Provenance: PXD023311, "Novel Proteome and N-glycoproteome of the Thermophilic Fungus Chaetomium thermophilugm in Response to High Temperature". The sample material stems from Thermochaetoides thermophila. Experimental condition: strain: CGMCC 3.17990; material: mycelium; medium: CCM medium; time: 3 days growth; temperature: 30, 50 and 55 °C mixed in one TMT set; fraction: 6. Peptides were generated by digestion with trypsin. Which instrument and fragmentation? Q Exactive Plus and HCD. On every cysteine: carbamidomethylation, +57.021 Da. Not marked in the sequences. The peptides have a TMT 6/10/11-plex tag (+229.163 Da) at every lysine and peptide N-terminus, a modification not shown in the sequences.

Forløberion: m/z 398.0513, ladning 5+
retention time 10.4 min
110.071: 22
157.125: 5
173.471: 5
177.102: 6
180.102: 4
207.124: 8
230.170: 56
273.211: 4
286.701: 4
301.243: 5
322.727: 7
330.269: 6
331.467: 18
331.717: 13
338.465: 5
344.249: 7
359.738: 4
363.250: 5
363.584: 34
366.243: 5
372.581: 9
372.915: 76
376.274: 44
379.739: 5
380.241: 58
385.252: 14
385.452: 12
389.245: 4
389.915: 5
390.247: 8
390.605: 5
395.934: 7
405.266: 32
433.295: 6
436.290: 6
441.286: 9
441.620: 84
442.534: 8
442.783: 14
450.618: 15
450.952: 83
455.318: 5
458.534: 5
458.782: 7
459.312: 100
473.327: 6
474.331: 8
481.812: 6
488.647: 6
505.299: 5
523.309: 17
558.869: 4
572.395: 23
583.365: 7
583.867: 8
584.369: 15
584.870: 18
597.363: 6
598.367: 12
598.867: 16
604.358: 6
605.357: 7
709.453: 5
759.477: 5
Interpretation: KGDKPHLM[Oxidation]K
Probability correct: 98%
Close rivals: none found
Modifications: oxidation on M8
Chemical formula: C78[13C]16H160N18[15N]4O21S
Error: -3.3 ppm
Share of listed intensity explained: 55%
Bond coverage: 7 of 8
Protein's organism: Chaetomium thermophilum
Observed mass: 1985.220 Da
Residues whose order the peaks leave open: K1-G2
Matched peaks:
110.071: H immonium
230.170: intact tag
322.727: b2(2+)
372.915: b4(3+)
376.274: y1
380.241: b3(2+)
385.252: precursor-64(5+)
385.452: precursor-64(5+) M+1
405.266: b5(3+)
450.952: b6(3+)
459.312: y2-64
488.647: b7(3+)
505.299: y2-18
523.309: y2
558.869: b4(2+)
572.395: y3-64
709.453: y4-64
759.477: b3